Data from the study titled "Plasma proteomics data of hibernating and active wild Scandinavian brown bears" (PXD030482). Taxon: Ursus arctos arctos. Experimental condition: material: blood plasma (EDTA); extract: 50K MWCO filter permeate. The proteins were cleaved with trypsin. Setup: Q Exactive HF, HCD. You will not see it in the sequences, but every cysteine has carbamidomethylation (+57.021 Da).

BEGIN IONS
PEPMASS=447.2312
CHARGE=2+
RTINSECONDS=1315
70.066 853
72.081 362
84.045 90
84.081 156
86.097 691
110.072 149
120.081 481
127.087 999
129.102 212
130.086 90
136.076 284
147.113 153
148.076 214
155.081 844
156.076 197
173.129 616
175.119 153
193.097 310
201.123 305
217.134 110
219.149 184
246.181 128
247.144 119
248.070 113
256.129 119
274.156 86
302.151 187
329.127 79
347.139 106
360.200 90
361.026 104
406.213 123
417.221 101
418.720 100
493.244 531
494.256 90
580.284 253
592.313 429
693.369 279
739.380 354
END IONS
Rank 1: GPFVSCVK
Assignment confidence: very high
Modified residues: only the fixed ones | Formula: C40H64N10O11S | Monoisotopic mass: 892.4477 Da | Precursor error: +0.2 ppm | Matched intensity: 62%
Annotation: 70.066 (immonium P) | 72.081 (immonium V) | 84.081 (immonium K-NH3) | 120.081 (immonium F) | 127.087 (a2) | 129.102 (y1-H2O) | 130.086 (y1-NH3) | 147.113 (y1) | 155.081 (b2) | 219.149 (int. FV-CO) | 246.181 (y2) | 247.144 (int. FV) | 248.070 (int. SC) | 274.156 (a3) | 302.151 (b3) | 329.127 (int. VSC-H2O) | 347.139 (int. VSC) | 406.213 (y3) | 418.720 (y7^2+) | 493.244 (y4) | 592.313 (y5) | 739.380 (y6)